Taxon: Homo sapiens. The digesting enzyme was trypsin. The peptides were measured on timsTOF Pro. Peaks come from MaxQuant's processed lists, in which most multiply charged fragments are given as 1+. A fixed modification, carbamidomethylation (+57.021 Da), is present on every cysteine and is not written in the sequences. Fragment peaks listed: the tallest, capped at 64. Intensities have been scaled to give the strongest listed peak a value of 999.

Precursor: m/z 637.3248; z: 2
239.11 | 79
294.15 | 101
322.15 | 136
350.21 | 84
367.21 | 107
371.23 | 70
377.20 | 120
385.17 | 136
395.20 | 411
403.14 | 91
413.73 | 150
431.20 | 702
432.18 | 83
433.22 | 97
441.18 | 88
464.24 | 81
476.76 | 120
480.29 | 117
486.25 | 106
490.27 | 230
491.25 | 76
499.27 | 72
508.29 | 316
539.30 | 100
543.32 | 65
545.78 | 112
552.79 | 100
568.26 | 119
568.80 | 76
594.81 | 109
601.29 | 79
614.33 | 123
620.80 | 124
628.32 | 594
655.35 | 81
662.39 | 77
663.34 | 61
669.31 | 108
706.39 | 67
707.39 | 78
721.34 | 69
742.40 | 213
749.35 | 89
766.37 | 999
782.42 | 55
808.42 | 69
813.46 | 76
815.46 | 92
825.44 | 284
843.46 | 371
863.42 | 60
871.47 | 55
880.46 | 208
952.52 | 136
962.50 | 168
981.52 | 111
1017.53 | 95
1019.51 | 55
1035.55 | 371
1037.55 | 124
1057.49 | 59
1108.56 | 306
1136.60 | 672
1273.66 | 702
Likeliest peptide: HTGVIPTHHQF
ID confidence: 0.99
Other possibilities: none found
Theoretical neutral mass: 1272.6364 Da; Error: -1.0 ppm; Matched intensity: 62%; Backbone bonds with an ion: 9 of 10; Species: Homo sapiens
Marked peaks: b2 (239.11); y2 (294.15); a4 (367.21); int TGVI (371.23); b4-H2O (377.20); b4 (395.20); y3 (431.20); a5 (480.29); b5-H2O (490.27); b5 (508.29); b10-H2O++ (545.78); y4 (568.26); y10++ (568.80); int PTHHQ (601.29); precursor-H2O++ (628.32); y5 (669.31); b7 (706.39); y6-NH3 (749.35); y6 (766.37); a8 (815.46); b8-H2O (825.44); b8 (843.46); b9-H2O (962.50); y9-H2O (1017.53); y9 (1035.55); b10 (1108.56); y10 (1136.60)